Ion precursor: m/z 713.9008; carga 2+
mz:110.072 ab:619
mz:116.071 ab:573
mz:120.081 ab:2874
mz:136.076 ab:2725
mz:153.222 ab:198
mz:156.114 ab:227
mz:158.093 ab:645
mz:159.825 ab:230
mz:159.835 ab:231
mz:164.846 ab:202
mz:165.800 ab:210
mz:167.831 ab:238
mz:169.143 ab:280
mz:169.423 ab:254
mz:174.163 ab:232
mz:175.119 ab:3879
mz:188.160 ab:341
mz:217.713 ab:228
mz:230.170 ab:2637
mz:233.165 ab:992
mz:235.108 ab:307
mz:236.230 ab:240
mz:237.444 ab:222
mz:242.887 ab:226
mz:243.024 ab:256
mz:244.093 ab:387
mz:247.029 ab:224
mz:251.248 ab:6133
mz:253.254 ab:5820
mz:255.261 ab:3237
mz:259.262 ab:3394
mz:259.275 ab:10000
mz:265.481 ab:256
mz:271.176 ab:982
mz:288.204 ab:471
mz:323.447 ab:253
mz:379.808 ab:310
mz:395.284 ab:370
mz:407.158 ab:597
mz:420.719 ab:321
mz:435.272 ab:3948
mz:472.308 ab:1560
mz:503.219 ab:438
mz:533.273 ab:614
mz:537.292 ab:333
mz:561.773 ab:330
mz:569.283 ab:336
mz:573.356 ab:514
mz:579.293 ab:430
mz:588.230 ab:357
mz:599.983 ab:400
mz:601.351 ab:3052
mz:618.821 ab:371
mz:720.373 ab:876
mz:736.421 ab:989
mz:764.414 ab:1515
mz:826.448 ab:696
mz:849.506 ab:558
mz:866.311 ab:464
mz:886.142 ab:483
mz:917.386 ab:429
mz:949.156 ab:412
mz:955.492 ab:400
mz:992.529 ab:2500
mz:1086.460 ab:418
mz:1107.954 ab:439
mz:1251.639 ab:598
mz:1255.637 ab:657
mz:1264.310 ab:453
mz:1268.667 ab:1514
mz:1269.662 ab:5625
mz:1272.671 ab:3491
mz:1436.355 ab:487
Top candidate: K(+229.16)NEYLDFLR
Estimated confidence: moderate
Runners-up: (+229.16)-KNEYLDFLR - very weak
Neutral mass: 1425.787 Da
Fragment annotation (first sequence):
Imm-F 120.081
Imm-Y 136.076
y1-NH3 158.093
y1 175.119
whole tag 230.170
y2-NH3 271.176
y2 288.204
int(NEY) 407.158
y3 435.272
b2 472.308
y4-NH3 533.273
a3 573.356
b3 601.351
a4 736.421
b4 764.414
y6 826.448
y7 955.492
b6 992.529

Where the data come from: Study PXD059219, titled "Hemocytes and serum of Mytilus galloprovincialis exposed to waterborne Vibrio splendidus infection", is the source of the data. Sample species: Mytilus galloprovincialis. The proteins were cleaved with trypsin. Spectrometer: LTQ Orbitrap Elite.